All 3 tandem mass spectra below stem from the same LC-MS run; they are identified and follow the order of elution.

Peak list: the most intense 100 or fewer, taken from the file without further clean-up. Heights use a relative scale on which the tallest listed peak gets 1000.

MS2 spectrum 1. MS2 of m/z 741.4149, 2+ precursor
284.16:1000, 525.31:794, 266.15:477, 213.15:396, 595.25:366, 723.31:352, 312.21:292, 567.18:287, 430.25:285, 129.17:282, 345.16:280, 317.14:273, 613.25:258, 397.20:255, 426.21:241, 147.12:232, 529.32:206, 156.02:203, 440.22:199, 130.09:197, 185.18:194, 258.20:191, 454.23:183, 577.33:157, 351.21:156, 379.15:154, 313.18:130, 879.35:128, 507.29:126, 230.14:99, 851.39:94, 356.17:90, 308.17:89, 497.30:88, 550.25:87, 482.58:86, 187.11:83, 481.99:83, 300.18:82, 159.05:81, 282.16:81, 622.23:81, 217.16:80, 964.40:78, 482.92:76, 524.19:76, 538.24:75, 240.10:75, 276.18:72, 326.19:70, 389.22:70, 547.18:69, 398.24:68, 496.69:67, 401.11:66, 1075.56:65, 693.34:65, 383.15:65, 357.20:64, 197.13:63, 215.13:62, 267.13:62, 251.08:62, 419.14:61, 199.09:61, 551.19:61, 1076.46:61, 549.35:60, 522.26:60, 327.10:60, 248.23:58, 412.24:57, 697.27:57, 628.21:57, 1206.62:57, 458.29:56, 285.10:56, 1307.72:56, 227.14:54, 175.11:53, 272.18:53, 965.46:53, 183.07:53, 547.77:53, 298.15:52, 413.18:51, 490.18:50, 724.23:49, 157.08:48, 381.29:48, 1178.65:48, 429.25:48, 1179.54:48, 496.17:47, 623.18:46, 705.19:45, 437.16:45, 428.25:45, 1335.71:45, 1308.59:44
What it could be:
1. AKRHEAWITLEK (prob. 0.99)
Elemental formula: C67H108N20O18
Explained intensity: 15%
Source protein: Small ribosomal subunit protein bS1 (rpsA, P0AG69)
Matched peaks:
| m/z | ion |
|---|---|
| 129.17 | y_1-H2O |
| 147.12 | y_1 |
| 440.22 | b_7++ |
| 258.20 | y_2-H2O |
| 879.35 | b_7 |
| 356.17 | b_3 |
| 159.05 | W immonium |
| 622.23 | b_5 |
| 276.18 | y_2 |
| 389.22 | y_3 |
| 1075.56 | b_9-H2O |
| 693.34 | b_6 |
| 1206.62 | b_10 |
| 1307.72 | a_11 |
| 183.07 | b_2-NH3 |
| 490.18 | y_4 |
| 1178.65 | a_10 |
| 1335.71 | b_11 |

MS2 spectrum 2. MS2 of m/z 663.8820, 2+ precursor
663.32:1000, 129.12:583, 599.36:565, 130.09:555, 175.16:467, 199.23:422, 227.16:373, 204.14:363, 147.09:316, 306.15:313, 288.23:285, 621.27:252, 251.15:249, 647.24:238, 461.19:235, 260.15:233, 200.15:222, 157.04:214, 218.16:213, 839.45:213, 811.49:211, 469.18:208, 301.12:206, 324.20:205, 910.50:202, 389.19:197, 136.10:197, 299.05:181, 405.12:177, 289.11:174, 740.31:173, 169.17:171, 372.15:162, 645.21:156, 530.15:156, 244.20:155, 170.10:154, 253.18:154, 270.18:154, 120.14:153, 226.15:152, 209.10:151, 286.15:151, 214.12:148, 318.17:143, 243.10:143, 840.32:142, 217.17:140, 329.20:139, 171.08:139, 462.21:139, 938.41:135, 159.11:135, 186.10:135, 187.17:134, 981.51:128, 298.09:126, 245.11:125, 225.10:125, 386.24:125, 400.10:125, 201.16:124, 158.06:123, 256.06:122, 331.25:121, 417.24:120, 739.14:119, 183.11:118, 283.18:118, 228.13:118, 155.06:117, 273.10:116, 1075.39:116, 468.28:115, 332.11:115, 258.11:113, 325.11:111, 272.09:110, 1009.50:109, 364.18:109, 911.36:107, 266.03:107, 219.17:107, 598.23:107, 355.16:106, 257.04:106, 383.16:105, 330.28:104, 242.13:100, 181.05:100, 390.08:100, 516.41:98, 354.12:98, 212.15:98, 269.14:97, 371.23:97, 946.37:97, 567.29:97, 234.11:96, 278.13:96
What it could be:
1. LMERPIVVANGK (prob. 0.99)
Elemental formula: C58H103N17O16S
Explained intensity: 19%
Source protein: Uncharacterized protein YfgD (yfgD, P76569)
Matched peaks:
| m/z | ion |
|---|---|
| 129.12 | y_1-H2O |
| 227.16 | b_2-H2O |
| 204.14 | y_2 |
| 147.09 | y_1 |
| 839.45 | b_7 |
| 389.19 | y_4 |
| 740.31 | b_6 |
| 372.15 | y_4-NH3 |
| 530.15 | b_4 |
| 318.17 | y_3 |
| 840.32 | b_7 isotope |
| 217.17 | a_2 |
| 938.41 | b_8 |
| 186.10 | y_2-H2O |
| 1009.50 | b_9 |

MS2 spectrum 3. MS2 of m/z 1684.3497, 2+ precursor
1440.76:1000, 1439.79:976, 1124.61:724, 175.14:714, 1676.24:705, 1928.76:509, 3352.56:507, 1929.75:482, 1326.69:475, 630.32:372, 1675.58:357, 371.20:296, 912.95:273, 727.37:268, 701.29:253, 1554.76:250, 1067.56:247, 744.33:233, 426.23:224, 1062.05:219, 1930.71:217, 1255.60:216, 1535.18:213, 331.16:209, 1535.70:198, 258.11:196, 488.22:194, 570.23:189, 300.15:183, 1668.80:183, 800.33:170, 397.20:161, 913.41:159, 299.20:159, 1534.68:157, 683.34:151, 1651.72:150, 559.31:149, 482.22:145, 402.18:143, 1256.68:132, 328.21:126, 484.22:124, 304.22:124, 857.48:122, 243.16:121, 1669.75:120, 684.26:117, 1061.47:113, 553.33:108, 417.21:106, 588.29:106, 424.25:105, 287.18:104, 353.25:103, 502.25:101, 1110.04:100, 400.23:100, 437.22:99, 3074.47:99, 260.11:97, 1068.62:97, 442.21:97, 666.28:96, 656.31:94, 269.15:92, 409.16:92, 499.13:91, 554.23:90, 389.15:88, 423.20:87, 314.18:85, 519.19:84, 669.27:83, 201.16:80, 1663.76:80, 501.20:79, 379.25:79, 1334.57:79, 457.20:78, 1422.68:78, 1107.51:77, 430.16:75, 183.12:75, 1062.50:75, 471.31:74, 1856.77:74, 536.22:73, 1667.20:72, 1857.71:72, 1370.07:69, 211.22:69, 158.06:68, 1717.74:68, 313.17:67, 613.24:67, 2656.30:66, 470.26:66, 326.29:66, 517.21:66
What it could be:
1. LGEAMQAVQFGNPAERNDIAMGPLINAAALER (prob. 0.99)
Elemental formula: C144H235N43O46S2
Explained intensity: 65%
Source protein: Lactaldehyde dehydrogenase (aldA, P25553)
Matched peaks:
| m/z | ion |
|---|---|
| 1440.76 | b_28++ |
| 1439.79 | y_14 |
| 1124.61 | y_11 |
| 175.14 | y_1 |
| 1676.24 | parent-NH3++ |
| 1928.76 | b_18 |
| 1929.75 | b_18 isotope |
| 1326.69 | y_13 |
| 630.32 | y_6 |
| 1675.58 | parent-H2O++ |
| 371.20 | b_4 |
| 912.95 | y_17++ |
| 727.37 | y_7-NH3 |
| 701.29 | b_7 |
| 1554.76 | y_15 |
| 1067.56 | y_10 |
| 744.33 | y_7 |
| 1062.05 | y_20++ |
| 1255.60 | y_12 |
| 1535.18 | y_29++ |
| 488.22 | y_4 |
| 300.15 | b_3 |
| 1668.80 | y_16 |
| 800.33 | b_8 |
| 683.34 | b_7-H2O |
| 1651.72 | y_16-NH3 |
| 559.31 | y_5 |
| 1256.68 | y_12 isotope |
| 484.22 | b_5-H2O |
| 304.22 | y_2 |
| 857.48 | y_8 |
| 1669.75 | y_16 isotope |
| 417.21 | y_3 |
| 287.18 | y_2-NH3 |
| 353.25 | b_4-H2O |
| 502.25 | b_5 |
| 400.23 | y_3-NH3 |
| 1068.62 | y_10 isotope |
| 1334.57 | y_25++ |
| 1422.68 | y_14-NH3 |
| 1107.51 | y_11-NH3 |
| 471.31 | y_4-NH3 |
| 158.06 | y_1-NH3 |
| 613.24 | b_6-NH3 |
| 470.26 | y_4-H2O |

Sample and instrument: Origin (species): Escherichia coli. The study compares the proteome of an ancestral methanol-dependent Escherichia coli strain (BW25113 ΔfrmA ΔtpiA expressing mdh, hps and phi) grown on methanol plus pyruvate with that of an evolved synthetic methylotroph grown on methanol alone. Five biological replicate cultures per strain were harvested at mid-exponential phase and analysed by label-free proteomics. Conditions of this sample: material: cells. Digestion enzyme: trypsin. Instrument of acquisition: Orbitrap Fusion Lumos. Expect fragment mass errors of up to 0.5 m/z.